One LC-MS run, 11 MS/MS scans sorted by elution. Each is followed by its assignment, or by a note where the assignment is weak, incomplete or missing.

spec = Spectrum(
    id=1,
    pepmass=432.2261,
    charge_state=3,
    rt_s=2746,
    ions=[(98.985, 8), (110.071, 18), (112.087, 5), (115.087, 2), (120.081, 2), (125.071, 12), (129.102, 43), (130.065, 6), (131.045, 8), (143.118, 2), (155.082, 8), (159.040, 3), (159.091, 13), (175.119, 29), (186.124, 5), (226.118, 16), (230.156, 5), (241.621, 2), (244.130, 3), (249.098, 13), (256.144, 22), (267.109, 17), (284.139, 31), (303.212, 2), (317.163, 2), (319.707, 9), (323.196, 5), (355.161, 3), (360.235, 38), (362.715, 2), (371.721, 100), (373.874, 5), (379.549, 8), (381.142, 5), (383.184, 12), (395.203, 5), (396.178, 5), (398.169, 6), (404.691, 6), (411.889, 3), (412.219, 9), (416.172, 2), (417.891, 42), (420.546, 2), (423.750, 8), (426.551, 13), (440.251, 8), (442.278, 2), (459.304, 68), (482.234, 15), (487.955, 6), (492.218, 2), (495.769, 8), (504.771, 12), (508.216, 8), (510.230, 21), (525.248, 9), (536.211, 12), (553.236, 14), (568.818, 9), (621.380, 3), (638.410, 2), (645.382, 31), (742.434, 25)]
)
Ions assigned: none
Best hit: none found
Observed mass: 1293.656 Da

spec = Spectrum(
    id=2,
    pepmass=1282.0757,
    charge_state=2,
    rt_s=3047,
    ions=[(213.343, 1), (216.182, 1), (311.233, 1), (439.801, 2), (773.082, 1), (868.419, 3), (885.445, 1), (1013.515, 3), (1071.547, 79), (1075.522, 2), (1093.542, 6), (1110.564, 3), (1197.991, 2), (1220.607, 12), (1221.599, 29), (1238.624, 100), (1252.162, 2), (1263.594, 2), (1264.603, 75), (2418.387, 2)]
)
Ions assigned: none
Best hit: none found
Observed mass: 2562.137 Da

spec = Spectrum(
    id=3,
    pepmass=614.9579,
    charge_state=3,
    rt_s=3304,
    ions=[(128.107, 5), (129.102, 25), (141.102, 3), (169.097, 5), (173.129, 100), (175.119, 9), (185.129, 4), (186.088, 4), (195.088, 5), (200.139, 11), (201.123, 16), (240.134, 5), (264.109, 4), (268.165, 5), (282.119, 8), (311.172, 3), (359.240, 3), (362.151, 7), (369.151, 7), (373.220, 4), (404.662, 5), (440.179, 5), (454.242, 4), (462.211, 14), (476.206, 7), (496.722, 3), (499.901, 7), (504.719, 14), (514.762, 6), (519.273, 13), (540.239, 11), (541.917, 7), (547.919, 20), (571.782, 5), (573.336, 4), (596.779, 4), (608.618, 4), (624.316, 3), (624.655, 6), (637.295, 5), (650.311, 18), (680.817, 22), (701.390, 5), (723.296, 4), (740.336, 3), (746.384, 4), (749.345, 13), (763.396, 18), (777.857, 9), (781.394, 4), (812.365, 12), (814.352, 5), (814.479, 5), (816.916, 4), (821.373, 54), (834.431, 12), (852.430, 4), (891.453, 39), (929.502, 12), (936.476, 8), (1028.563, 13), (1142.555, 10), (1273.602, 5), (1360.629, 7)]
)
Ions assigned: none
Best hit: no confident match
Observed mass: 1841.852 Da

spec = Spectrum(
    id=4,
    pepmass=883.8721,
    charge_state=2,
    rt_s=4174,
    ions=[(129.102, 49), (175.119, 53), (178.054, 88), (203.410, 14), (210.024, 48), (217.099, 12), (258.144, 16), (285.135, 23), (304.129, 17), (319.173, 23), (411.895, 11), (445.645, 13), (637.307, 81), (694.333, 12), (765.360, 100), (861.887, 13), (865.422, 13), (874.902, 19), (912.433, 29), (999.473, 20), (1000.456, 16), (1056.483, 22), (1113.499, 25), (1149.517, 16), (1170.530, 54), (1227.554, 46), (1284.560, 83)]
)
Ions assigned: none
Best hit: no reliable match
Observed mass: 1765.730 Da

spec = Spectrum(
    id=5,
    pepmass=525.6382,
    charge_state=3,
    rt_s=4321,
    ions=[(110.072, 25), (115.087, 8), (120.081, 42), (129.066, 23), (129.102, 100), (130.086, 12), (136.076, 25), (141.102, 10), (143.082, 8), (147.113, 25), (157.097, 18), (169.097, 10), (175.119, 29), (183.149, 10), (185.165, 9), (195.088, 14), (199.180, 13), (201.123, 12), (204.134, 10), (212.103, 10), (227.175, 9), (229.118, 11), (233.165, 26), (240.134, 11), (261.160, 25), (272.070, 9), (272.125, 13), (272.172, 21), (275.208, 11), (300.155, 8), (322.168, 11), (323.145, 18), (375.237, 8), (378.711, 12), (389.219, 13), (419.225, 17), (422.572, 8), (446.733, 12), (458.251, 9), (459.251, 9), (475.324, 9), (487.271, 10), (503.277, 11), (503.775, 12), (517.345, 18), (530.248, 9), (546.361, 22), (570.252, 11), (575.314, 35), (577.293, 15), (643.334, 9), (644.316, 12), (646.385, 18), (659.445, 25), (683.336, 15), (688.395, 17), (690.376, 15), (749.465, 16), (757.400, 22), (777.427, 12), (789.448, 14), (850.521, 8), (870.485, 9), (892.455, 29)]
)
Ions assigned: 147.113 = y1, 204.134 = y2, 419.225 = y5, 575.314 = y7, 688.395 = y8, 129.102 = y1-H2O, 130.086 = y1-NH3, 530.248 = b5-H2O, 643.334 = b6-H2O, 644.316 = b6-NH3, 322.168 = b6-H2O++, 757.400 = b7-NH3, 378.711 = b7-H2O++, 870.485 = b8-NH3, 323.145 = QGH internal, 110.072 = H immonium
Best hit: QPQGHLLLIGVSGAGK, probability 90%
PTMs: none
Taxon: Nematostella vectensis
Observed mass: 1573.893 Da

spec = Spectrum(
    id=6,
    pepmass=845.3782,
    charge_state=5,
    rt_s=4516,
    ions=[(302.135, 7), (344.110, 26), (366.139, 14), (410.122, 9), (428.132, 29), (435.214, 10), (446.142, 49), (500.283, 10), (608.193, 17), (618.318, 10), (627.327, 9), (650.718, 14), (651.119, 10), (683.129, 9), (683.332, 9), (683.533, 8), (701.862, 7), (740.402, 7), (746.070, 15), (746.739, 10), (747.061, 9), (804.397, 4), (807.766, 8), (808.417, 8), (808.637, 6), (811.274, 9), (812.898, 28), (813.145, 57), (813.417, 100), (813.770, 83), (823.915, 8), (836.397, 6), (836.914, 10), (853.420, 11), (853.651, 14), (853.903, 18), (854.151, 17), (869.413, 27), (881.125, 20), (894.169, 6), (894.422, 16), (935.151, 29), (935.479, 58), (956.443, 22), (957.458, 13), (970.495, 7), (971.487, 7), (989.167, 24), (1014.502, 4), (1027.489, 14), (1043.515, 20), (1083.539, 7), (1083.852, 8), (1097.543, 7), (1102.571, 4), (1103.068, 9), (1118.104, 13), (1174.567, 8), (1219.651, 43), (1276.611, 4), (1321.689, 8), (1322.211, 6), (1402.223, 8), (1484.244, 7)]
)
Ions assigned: none
Best hit: unknown
Observed mass: 4221.855 Da

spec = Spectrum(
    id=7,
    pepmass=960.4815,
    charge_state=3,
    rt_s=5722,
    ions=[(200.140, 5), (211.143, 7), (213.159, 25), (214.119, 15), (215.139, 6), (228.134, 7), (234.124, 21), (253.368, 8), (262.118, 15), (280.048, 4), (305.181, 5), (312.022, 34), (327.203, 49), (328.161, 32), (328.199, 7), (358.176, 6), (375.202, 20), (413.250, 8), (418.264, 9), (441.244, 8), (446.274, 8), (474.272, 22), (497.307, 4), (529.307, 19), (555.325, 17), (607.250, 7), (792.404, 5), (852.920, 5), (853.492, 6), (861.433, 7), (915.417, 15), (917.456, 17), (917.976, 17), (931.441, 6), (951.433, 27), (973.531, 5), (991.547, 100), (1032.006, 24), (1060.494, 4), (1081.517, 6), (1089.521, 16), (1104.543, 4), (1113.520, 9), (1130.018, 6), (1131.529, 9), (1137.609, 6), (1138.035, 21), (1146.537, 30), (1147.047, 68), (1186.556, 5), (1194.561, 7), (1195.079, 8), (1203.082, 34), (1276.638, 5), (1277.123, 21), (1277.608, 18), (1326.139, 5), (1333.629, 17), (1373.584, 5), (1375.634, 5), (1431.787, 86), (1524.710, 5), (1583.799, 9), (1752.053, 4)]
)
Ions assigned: none
Best hit: unidentified
Observed mass: 2878.423 Da

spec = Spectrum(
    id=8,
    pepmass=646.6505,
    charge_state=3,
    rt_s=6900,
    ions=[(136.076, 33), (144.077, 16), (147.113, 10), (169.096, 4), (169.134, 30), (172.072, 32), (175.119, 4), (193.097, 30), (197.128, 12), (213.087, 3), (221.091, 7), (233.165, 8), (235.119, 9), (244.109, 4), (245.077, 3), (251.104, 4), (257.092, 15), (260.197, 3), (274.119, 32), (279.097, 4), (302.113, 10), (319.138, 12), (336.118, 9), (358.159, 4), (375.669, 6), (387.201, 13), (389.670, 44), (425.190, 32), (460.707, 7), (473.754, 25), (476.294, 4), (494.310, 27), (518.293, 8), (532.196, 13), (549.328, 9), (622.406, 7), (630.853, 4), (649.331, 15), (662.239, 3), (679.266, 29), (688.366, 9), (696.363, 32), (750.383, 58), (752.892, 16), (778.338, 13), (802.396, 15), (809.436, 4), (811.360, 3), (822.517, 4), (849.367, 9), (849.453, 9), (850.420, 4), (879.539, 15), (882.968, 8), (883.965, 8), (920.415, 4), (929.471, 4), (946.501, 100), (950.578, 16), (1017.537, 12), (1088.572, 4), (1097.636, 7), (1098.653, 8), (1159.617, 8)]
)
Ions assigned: none
Best hit: unknown
Observed mass: 1936.930 Da

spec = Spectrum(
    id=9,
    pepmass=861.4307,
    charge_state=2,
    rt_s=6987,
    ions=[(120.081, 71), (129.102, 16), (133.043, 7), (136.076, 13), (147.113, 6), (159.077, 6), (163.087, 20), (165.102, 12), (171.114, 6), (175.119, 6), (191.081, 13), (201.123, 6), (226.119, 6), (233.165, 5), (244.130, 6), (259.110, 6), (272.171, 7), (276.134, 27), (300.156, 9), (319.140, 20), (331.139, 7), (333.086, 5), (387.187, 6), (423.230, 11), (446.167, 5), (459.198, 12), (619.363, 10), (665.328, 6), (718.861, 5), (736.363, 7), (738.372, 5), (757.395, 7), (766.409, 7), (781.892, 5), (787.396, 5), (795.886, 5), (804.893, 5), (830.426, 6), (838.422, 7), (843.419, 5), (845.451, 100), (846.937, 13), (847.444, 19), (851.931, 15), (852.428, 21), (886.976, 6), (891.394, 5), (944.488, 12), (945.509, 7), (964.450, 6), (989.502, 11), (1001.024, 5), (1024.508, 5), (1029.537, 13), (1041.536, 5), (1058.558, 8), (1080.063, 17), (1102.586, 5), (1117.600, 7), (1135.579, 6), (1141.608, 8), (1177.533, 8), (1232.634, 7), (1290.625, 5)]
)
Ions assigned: none
Best hit: none found
Observed mass: 1720.847 Da

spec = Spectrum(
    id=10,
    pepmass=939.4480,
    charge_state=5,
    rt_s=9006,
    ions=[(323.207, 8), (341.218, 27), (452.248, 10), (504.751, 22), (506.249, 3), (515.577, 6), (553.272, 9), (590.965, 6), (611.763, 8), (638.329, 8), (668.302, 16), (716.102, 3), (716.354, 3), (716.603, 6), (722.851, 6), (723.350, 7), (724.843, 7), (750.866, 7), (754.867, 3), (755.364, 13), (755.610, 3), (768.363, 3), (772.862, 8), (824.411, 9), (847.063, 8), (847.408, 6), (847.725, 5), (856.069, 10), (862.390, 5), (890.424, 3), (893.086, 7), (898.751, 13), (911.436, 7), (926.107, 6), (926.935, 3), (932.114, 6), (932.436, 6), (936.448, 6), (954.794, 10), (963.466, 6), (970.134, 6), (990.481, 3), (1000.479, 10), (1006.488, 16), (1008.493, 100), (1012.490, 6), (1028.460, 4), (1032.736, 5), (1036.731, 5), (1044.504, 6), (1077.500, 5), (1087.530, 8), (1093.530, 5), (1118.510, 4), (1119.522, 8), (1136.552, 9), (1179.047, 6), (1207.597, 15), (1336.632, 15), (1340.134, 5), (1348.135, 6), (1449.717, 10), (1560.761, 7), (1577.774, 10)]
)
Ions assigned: none
Best hit: no reliable match
Observed mass: 4692.204 Da

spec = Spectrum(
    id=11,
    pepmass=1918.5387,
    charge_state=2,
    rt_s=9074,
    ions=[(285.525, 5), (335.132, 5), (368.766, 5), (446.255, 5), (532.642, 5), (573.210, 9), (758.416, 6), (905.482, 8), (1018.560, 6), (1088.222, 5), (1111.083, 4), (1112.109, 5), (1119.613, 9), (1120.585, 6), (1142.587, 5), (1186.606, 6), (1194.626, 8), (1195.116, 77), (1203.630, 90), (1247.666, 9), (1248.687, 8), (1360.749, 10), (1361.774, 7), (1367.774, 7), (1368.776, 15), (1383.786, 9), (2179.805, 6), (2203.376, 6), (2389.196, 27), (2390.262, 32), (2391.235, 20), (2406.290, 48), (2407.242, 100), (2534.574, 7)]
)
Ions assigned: none
Best hit: no confident match
Observed mass: 3835.063 Da

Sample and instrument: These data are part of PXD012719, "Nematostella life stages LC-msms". The analysed material came from Nematostella vectensis. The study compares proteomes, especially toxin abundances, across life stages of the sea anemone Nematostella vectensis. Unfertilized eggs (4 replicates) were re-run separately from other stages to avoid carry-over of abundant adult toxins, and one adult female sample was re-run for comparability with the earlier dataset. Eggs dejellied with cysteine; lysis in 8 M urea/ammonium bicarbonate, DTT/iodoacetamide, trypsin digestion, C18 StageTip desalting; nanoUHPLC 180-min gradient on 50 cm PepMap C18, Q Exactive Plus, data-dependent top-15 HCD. Digestion protease: trypsin. Ion dissociation was performed by HCD.